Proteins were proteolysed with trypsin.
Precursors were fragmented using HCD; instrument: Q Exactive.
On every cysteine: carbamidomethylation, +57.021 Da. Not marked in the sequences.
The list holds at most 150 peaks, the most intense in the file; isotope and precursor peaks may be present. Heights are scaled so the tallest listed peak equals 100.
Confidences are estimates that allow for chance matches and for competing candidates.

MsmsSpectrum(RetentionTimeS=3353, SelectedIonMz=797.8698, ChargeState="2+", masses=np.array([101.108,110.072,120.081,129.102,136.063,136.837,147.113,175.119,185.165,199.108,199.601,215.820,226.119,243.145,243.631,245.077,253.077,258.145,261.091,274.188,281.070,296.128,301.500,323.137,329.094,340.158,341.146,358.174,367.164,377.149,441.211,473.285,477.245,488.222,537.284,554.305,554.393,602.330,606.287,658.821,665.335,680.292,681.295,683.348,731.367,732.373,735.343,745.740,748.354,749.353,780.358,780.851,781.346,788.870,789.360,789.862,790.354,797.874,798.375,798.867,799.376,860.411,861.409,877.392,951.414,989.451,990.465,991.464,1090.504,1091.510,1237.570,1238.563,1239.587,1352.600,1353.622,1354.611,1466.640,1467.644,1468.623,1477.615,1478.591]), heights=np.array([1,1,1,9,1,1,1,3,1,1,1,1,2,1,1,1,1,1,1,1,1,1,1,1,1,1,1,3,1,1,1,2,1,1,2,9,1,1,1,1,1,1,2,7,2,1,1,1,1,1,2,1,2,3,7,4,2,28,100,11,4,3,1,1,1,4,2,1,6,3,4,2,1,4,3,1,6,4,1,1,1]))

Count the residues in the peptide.
Residues: 13.

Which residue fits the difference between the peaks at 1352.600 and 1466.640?
Subtraction gives 114.040, which matches the residue mass of asparagine (N) (114.043).

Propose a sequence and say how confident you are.
KNDFTEEEEAQVR
Chance of being right: 99%

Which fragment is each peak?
{"101.11": "a1", "120.08": "imm. F", "175.12": "y1", "226.12": "b2-NH3", "243.15": "b2", "274.19": "y2", "340.16": "b3-H2O", "341.15": "b3-NH3", "358.17": "b3", "473.29": "y4", "602.33": "y5", "606.29": "b5", "731.37": "y6", "732.37": "y6 13C", "788.87": "parent-H2O++", "789.36": "parent-NH3++", "789.86": "parent-NH3++ 13C", "797.87": "parent++", "860.41": "y7", "861.41": "y7 13C", "989.45": "y8", "1090.50": "y9", "1091.51": "y9 13C", "1237.57": "y10", "1238.56": "y10 13C", "1352.60": "y11", "1466.64": "y12", "1467.64": "y12 13C"}

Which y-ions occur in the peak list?
y1, y2, y4, y5, y6, y7, y8, y9, y10, y11 and y12.

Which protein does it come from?
S-phase kinase-associated protein 1 (SKP1, Q5ZKF5, Gallus gallus), residues 142 to 154 (shared; other genes: 5).